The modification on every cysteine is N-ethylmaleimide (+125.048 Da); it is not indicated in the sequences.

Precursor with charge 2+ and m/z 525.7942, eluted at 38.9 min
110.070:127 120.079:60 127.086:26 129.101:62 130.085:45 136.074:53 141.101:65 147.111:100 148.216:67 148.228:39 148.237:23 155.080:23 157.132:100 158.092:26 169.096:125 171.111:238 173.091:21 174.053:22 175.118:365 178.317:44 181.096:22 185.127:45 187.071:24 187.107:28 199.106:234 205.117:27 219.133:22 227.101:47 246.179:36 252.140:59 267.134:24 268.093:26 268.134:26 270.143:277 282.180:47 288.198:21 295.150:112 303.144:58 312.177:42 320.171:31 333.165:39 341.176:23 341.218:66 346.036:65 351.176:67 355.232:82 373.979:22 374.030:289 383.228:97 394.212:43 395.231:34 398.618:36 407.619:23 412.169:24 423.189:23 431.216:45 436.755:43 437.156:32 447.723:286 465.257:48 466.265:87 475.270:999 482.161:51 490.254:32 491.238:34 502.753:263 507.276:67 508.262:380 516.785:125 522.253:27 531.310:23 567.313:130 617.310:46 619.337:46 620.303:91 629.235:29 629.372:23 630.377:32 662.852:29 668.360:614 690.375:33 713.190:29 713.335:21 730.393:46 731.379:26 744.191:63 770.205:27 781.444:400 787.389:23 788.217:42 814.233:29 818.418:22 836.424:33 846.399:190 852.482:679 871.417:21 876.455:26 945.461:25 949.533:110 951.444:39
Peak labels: 129.101 is y1-H2O; 130.085 is y1-NH3; 136.074 is Y immonium; 141.101 is internal-PA-CO; 147.111 is y1; 157.132 is internal-AI-CO; 169.096 is internal-PA; 171.111 is a2; 181.096 is b2-H2O; 185.127 is internal-AI; 199.106 is b2; 246.179 is y2; 270.143 is b3; 282.180 is internal-PAI; 355.232 is a4; 383.228 is b4; 423.189 is internal-TTGY; 466.265 is y4; 475.270 is y9 2+; 516.785 is parent-H2O 2+; 567.313 is y5; 668.360 is y6; 781.444 is y7; 787.389 is b8-H2O; 852.482 is y8; 949.533 is y9
Interpretation: TPAITTGYVK - 0.99
Modified residues: none; Molecular formula: C48H79N11O15; Precursor error: -1.8 ppm; Matched intensity: 52%; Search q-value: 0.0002; Observed mass: 1049.574 Da; Residues the ladder does not order: G7-Y8

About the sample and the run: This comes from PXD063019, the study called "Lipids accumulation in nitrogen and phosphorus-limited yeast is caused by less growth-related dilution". Species in the dataset: Yarrowia lipolytica and Rhodotorula toruloides. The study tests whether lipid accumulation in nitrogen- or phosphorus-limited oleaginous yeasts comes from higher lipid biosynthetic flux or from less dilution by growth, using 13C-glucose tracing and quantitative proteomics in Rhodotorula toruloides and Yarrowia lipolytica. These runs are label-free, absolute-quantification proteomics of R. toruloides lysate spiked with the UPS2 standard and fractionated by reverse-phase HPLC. Conditions of this sample: strain: IFO0880; material: cells; method: label-free data-dependent acquisition, Orbitrap Fusion Lumos. The enzyme used for digestion was trypsin. The spectra were recorded with HCD fragmentation.